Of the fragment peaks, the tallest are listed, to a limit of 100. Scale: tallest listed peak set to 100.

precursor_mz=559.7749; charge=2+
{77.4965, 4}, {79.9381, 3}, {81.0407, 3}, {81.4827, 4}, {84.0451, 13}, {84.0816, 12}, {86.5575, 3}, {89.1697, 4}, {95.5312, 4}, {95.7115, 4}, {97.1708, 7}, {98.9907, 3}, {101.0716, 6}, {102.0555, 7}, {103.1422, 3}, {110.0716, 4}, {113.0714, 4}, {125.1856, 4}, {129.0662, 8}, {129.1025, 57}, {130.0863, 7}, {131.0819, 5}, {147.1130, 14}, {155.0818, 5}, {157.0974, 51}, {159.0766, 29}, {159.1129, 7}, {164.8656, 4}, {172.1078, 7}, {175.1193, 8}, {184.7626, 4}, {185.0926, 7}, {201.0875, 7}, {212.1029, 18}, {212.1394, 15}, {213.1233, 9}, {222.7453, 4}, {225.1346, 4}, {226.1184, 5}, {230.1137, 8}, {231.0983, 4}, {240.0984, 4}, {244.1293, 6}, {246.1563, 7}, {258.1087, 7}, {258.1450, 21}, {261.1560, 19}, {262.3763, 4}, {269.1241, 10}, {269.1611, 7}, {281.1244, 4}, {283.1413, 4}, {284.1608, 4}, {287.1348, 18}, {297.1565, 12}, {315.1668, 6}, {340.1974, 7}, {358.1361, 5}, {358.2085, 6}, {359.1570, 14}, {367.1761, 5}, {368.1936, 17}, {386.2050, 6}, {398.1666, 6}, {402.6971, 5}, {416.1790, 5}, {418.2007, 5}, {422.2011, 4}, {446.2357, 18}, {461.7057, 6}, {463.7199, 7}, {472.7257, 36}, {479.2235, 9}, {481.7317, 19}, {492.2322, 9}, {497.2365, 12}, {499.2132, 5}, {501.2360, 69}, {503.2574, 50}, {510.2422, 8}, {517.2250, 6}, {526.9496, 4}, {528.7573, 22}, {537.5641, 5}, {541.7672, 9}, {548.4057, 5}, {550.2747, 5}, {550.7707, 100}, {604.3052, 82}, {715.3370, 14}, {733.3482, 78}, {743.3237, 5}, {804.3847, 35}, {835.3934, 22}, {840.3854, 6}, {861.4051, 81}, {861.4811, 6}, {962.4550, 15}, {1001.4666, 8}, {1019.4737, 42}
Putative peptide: VGTGAETGGQNK
Estimated probability: 99%
Formula: C44H75N15O19
Calculated mass: 1117.5364 Da
Explained intensity: 77%
Cleavages seen: 10 of 11
Protein: DNA-directed RNA polymerase I subunit RPA1 (RpI1, P91875)
Position in protein: 237-248
Species: Drosophila melanogaster
Order not fixed by the main ion series: G9-Q10
Assignments: 84.0451: Imm-E-H2O; 84.0816: Imm-K-NH3; 101.0716: Imm-Q; 102.0555: Imm-E; 129.0662: internal-GA; 129.1025: a(2); 130.0863: y(1)-NH3; 131.0819: internal-GT-CO; 147.1130: y(1); 157.0974: b(2); 159.0766: internal-GT; 201.0875: internal-AE; 212.1029: internal-TGA-H2O; 230.1137: internal-TGA; 231.0983: internal-ET; 240.0984: internal-GAE-H2O; 244.1293: y(2)-NH3; 258.1087: internal-GAE; 258.1450: b(3); 261.1560: y(2); 287.1348: internal-GTGA; 297.1565: b(4)-H2O; 315.1668: b(4); 358.2085: a(5); 359.1570: internal-TGAE; 367.1761: y(7)++; 368.1936: b(5)-H2O; 386.2050: b(5); 402.6971: y(8)++; 422.2011: y(9)-H2O++; 446.2357: y(4); 472.7257: y(10)-H2O++; 481.7317: y(10)++; 497.2365: b(6)-H2O; 501.2360: y(11)-H2O++; 503.2574: y(5); 510.2422: y(11)++; 550.7707: prec-H2O++; 604.3052: y(6); 715.3370: y(7)-H2O; 733.3482: y(7); 804.3847: y(8); 840.3854: b(10)-H2O; 861.4051: y(9); 962.4550: y(10); 1001.4666: y(11)-H2O; 1019.4737: y(11)

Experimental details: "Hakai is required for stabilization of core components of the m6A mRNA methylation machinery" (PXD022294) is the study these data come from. The material is from Drosophila melanogaster. Conditions of this sample: strain: S2R+; material: cells; genotype: control knockdown (lacZ dsRNA). Protein cleavage by trypsin. Peptides were fragmented with HCD and the spectra were recorded on Q Exactive Plus.